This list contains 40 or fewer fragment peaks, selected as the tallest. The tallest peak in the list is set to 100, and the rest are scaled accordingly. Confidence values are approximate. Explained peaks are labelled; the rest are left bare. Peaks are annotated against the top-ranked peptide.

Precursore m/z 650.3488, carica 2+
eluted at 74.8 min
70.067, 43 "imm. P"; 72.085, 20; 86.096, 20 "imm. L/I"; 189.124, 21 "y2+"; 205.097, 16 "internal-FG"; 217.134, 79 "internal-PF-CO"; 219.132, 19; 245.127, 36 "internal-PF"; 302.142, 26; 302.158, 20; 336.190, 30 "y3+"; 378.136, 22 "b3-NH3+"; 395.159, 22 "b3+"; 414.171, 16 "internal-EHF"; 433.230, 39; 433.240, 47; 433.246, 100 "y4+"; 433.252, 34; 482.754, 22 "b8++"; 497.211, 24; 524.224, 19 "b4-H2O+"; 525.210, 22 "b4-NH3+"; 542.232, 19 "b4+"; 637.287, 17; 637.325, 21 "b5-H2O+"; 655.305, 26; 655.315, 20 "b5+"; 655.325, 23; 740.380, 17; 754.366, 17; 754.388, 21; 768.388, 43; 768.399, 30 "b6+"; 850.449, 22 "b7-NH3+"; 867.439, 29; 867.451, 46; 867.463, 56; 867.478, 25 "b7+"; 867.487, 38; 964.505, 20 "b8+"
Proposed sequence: QEHFLIVPFGL, probability 90%
Elemental formula: C64H94N14O15; Mass error: -14.8 ppm; Bonds covered: 7 of 10; Taxon: Homo sapiens; Precursor neutral mass: 1298.683 Da

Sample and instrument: The analysed material came from Homo sapiens. The sample: strain: LCL 721.220; material: B-lymphoblast cell line; genotype: HLA-B*44:05 W147A mutant with tapasin; extract: MHC class I immunoaffinity purified peptides, acid eluted; fraction: 3. Sample preparation did not include digestion with a protease. Note that the instrument was TripleTOF 5600.